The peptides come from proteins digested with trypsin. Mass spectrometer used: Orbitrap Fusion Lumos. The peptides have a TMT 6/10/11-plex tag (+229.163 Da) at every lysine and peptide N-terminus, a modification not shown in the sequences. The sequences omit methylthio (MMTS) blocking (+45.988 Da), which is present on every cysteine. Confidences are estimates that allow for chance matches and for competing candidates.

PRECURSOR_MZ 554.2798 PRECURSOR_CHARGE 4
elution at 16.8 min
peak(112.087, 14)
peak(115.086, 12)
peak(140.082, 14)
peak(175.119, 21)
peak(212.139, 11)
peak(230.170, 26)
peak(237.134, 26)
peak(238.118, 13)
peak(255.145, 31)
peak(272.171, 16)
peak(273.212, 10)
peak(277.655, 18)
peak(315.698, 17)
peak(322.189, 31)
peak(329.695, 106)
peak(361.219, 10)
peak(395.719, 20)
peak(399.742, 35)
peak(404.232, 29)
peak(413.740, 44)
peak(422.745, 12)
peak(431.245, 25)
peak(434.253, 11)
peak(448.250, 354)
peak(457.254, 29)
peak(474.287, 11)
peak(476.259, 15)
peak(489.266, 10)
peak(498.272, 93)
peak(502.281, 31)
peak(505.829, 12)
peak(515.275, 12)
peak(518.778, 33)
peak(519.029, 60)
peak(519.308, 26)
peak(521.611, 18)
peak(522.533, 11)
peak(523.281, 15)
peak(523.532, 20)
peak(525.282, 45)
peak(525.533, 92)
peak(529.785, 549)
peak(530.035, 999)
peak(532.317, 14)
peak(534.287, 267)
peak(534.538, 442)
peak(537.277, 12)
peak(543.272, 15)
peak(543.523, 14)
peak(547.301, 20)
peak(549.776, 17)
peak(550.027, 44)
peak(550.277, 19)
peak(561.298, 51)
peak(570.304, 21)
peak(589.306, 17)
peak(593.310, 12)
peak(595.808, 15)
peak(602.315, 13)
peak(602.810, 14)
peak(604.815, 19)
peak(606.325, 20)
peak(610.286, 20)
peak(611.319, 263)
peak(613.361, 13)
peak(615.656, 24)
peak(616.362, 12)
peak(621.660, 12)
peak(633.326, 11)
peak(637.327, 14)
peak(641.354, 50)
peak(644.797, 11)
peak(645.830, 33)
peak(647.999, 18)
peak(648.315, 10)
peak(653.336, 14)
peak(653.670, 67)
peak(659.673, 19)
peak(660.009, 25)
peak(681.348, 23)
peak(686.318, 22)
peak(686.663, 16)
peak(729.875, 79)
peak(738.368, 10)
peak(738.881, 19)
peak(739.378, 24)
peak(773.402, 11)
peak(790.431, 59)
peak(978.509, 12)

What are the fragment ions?
y1 175.119
y2 272.171
y4 457.254
y5++ 277.655
y7++ 404.232
y9++ 498.272
y11++ 611.319
b3 431.245
b4 502.281
b5++ 329.695
b7++ 413.740
b10++ 610.286
b17+++ 648.315
y2-NH3 255.145
y5-NH3 537.277
y7-NH3 790.431
y7-NH3++ 395.719
y9-NH3 978.509
y9-H2O++ 489.266
y11-H2O++ 602.315
y11-NH3++ 602.810
y12-H3PO4++ 645.830
y13-H3PO4++ 681.348
y14-H3PO4++ 729.875
b5-NH3 641.354
b8-H3PO4++ 448.250
b10-H3PO4++ 561.298
b11-H3PO4++ 604.815
b11-H2O++ 644.797
a4 474.287
p-H3PO4++++ 529.785
p-H2O++++ 549.776
p-NH3++++ 550.027
immonium R-NH3 112.087
intact tag 230.170
p-H3PO4++++ 13C 530.035
p-NH3++++ 13C 550.277

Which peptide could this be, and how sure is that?
  GSGARPAS[Phospho]PESTPRPGQPR (secure, 99%)

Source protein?
Perilipin-1 (Plin1, Q8CGN5), residues 432 to 450.

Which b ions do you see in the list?
b3, b4, b5, b7, b10 and b17.

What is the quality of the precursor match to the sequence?
Using the theoretical m/z of 554.2799, one obtains an error of -0.2 ppm.

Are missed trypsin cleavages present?
No missed sites.